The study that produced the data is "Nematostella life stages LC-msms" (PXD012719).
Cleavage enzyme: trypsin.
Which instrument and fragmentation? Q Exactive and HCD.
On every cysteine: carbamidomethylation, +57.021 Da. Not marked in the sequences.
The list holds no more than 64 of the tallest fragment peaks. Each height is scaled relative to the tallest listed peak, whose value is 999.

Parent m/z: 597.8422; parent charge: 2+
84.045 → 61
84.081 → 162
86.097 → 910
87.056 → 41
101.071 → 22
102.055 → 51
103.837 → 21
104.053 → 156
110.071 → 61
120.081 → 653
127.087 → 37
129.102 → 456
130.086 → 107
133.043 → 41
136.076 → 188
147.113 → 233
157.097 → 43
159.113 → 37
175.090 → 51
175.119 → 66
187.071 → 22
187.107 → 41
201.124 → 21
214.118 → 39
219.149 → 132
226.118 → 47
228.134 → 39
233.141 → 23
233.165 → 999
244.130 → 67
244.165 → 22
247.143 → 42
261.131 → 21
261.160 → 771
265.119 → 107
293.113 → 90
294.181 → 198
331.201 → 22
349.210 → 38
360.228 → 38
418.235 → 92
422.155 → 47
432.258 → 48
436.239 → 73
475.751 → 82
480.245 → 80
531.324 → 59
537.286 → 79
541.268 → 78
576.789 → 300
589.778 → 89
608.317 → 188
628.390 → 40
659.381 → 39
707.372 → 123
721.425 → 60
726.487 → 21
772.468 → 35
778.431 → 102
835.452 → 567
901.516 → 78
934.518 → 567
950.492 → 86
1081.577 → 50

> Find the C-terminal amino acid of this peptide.
Lysine (K).

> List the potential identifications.
IFVGGLATSTTK 0.99

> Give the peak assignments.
[(147.113, "y1"), (349.210, "y3"), (436.239, "y4"), (537.286, "y5"), (608.317, "y6"), (778.431, "y8"), (835.452, "y9"), (418.235, "y9^2+"), (934.518, "y10"), (1081.577, "y11"), (261.160, "b2"), (360.228, "b3"), (129.102, "y1-H2O"), (130.086, "y1-NH3"), (331.201, "y3-H2O"), (233.165, "a2"), (157.097, "VG internal"), (214.118, "VGG internal"), (219.149, "FV-CO internal"), (228.134, "GGL internal"), (247.143, "FV internal"), (84.081, "immonium K-NH3"), (86.097, "immonium L/I"), (120.081, "immonium F")]

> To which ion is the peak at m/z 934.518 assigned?
m/z 934.518 is identified as y10, representing the last 10 residues (VGGLATSTTK), charge 1+.